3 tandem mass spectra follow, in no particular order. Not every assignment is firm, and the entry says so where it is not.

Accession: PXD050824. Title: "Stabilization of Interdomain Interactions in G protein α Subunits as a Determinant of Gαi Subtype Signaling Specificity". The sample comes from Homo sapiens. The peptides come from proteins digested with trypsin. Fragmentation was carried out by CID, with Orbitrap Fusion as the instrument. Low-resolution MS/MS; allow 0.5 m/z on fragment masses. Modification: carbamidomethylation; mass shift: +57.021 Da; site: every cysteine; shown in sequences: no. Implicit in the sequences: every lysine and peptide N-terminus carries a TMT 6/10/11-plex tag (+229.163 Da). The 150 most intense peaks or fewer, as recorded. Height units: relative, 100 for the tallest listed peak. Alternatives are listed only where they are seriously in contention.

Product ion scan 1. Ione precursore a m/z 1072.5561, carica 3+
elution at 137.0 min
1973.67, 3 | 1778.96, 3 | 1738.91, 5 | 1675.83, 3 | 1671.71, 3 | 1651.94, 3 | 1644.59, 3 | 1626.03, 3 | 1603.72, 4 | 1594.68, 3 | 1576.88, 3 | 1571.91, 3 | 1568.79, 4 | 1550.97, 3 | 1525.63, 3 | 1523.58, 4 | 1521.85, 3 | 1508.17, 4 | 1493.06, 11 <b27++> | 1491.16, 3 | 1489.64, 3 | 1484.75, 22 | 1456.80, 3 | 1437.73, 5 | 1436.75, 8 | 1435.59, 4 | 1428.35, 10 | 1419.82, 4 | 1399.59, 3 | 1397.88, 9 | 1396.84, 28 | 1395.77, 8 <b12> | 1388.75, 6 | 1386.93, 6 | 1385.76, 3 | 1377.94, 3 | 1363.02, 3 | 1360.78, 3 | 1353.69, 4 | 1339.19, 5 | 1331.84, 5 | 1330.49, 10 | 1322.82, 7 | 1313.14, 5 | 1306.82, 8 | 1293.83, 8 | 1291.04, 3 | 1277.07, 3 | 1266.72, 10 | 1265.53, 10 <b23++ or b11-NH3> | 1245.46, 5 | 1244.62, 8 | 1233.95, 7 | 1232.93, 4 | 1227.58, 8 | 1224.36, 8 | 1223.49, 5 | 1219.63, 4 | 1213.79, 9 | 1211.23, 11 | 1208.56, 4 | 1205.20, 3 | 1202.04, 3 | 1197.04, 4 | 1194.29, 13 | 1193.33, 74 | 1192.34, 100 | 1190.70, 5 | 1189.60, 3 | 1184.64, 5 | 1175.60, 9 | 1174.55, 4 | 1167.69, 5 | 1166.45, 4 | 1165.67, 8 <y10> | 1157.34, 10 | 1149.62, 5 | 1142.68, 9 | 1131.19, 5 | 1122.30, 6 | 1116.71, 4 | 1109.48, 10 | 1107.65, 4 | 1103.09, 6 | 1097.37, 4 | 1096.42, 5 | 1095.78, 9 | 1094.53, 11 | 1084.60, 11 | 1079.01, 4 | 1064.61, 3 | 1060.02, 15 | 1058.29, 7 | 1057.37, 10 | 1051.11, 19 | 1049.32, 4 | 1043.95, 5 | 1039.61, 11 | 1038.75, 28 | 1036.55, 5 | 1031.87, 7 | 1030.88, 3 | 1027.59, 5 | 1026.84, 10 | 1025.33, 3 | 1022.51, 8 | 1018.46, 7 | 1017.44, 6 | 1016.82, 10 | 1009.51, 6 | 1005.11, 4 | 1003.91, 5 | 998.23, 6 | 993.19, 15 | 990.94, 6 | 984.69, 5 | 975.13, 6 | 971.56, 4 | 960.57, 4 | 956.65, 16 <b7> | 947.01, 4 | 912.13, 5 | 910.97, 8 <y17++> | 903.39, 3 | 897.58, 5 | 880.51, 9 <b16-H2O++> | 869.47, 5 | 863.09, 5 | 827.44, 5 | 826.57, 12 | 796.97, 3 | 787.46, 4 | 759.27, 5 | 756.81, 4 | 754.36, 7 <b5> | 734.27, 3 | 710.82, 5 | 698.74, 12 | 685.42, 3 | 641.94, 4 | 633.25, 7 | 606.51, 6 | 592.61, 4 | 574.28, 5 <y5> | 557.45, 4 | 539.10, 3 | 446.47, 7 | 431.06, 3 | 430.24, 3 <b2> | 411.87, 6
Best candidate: TVQPVAMGPDGLPVDASSVSNNYIQTLGR
Confidence: 70%

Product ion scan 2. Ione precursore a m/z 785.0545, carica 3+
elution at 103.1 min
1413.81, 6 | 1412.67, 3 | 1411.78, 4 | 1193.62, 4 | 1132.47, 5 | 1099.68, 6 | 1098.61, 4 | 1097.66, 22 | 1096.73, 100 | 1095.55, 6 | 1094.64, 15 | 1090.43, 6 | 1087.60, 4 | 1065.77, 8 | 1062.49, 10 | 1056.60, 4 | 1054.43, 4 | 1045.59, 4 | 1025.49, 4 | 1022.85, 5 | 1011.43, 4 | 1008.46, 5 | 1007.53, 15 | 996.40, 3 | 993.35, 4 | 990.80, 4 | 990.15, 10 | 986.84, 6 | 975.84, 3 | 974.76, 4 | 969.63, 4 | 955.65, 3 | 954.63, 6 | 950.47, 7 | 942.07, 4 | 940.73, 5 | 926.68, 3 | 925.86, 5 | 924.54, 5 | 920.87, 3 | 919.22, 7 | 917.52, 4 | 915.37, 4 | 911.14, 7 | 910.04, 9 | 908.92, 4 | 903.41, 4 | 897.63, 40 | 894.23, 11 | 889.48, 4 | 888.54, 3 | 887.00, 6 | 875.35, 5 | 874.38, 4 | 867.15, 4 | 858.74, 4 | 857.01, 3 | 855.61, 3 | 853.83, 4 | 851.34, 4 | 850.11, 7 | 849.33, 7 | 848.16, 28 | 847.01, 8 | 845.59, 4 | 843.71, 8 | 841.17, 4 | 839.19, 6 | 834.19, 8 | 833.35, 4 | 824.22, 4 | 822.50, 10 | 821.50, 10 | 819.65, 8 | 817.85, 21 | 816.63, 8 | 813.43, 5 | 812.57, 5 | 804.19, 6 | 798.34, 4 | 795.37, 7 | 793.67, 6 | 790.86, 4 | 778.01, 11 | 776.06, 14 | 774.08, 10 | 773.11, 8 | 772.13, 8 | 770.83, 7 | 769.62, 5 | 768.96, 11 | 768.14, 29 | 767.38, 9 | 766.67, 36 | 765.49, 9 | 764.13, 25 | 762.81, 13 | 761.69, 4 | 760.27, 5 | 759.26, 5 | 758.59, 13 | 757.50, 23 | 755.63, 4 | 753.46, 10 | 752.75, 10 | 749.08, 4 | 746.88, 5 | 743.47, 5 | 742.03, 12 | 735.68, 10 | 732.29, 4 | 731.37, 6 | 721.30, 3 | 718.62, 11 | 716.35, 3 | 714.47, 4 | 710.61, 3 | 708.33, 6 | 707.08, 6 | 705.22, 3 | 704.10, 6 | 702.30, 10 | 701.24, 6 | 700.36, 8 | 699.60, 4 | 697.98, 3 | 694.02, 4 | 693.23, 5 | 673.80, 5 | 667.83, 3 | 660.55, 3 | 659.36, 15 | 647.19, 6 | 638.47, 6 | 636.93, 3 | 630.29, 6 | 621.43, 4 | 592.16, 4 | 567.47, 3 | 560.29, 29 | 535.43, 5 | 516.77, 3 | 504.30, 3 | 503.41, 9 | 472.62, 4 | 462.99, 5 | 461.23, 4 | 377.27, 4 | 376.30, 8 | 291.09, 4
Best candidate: none found

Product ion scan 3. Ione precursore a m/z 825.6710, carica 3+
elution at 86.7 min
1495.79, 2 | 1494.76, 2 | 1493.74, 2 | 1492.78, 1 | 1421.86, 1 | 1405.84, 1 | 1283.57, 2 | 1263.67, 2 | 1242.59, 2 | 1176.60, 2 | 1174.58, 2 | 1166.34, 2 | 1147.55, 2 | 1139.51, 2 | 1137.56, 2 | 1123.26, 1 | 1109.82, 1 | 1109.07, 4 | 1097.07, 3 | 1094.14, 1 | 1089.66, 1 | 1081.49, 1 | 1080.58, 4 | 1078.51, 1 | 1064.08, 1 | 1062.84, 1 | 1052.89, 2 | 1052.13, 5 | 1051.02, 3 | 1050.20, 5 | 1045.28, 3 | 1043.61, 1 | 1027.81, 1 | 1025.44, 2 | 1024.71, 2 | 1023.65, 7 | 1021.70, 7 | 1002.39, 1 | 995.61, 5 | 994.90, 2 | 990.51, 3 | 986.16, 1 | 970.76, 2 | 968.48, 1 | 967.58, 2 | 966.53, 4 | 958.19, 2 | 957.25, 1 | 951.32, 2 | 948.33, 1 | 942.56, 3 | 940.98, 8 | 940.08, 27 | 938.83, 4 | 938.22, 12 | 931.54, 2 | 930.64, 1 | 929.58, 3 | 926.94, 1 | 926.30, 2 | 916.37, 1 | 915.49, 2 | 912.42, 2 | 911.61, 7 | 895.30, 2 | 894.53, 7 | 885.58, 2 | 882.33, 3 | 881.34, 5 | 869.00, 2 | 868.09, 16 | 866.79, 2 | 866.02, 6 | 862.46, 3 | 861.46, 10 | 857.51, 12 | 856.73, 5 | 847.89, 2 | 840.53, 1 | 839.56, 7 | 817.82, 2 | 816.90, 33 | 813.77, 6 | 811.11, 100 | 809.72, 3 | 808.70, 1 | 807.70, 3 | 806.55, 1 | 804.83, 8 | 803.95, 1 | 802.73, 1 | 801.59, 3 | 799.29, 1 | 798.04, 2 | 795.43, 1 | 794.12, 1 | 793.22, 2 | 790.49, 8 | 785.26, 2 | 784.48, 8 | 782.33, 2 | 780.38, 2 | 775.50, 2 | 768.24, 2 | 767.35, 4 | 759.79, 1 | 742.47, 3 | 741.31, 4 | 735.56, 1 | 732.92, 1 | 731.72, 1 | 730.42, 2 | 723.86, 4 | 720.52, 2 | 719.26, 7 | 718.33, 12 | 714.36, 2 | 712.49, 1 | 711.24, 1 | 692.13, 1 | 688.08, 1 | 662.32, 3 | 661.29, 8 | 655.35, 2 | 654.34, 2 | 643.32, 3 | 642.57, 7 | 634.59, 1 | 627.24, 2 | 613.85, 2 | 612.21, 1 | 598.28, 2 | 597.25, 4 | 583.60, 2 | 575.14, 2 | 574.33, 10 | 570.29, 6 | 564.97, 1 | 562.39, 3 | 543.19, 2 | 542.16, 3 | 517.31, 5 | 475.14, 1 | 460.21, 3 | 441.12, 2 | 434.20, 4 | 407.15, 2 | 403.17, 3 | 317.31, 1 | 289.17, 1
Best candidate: no peptide assigned